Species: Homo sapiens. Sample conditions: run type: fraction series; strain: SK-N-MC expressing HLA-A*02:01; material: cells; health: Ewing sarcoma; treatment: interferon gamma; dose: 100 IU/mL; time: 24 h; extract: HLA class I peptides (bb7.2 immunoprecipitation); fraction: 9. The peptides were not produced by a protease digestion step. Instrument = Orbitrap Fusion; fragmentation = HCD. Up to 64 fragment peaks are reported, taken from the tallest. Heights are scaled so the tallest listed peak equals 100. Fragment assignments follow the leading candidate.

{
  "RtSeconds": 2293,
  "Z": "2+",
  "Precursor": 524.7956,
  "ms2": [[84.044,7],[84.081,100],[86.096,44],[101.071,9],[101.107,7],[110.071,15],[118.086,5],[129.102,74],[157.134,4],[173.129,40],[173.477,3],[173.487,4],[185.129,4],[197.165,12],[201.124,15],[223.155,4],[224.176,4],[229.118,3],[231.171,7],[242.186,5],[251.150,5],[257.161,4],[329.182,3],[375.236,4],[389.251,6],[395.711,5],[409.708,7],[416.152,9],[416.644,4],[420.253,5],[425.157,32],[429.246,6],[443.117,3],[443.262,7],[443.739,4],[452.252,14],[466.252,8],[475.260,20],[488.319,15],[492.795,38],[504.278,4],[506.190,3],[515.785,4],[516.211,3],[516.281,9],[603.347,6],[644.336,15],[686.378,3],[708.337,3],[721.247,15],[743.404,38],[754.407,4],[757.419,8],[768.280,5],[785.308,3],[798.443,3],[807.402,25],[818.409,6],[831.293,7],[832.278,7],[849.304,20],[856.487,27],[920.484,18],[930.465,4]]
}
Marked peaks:
* 84.081 = immonium K-17
* 86.096 = immonium L/I
* 101.107 = a1
* 118.086 = y1
* 224.176 = b2-18
* 242.186 = b2
* 257.161 = y2-17
* 375.236 = y3
* 466.252 = b8(2+)
* 488.319 = y4
* 492.795 = precursor-64(2+)
* 515.785 = precursor-18(2+)
* 516.281 = precursor-17(2+)
* 603.347 = y5
* 743.404 = y7-64
* 807.402 = y7
* 856.487 = y8-64
* 920.484 = y8
Proposed peptide: KLGM[Oxidation]DLTRV [85%]; or KLGM[Oxidation]ESRLV [15%]
Mods: oxidation on M4
Molecular formula: C44H81N13O14S
Share of listed intensity explained: 45%
Backbone bonds with an ion: 6 of 8
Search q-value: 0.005
Taxon: Homo sapiens
Measured neutral mass: 1047.577 Da
Order taken from the database: G3-M4, T7-R8